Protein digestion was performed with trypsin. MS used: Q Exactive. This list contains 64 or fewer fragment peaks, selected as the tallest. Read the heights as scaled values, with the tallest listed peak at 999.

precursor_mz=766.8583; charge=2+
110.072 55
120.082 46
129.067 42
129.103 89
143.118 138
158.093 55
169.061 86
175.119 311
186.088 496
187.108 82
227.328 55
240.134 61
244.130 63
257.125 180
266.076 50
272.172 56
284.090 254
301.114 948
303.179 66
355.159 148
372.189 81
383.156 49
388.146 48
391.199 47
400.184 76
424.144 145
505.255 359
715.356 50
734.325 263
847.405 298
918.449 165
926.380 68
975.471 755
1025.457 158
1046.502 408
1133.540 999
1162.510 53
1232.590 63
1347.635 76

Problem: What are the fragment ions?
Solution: {"175.119": "y1", "303.179": "y2", "505.255": "y4", "734.325": "y6", "847.405": "y7", "918.449": "y8", "975.471": "y9", "1046.502": "y10", "1133.540": "y11", "1347.635": "y13", "186.088": "b2", "301.114": "b3", "400.184": "b4", "169.061": "b2-NH3", "284.090": "b3-NH3", "383.156": "b4-NH3", "158.093": "a2", "372.189": "a4", "129.067": "int AG", "187.108": "int VS"}

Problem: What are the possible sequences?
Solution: GQDVSAGALNDAMQR
How sure: almost certain, 99%
Alternative assignments: none found

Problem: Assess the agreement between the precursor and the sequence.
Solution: The calculated m/z is 766.8597, so the error is -1.9 ppm.

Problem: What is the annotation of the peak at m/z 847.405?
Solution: Peak m/z 847.405 -> y7: the last 7 residues (LNDAMQR), charge 1+.

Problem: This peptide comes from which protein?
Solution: Outer membrane protein assembly factor BamA (bamA, A1B971), residues 60 to 74.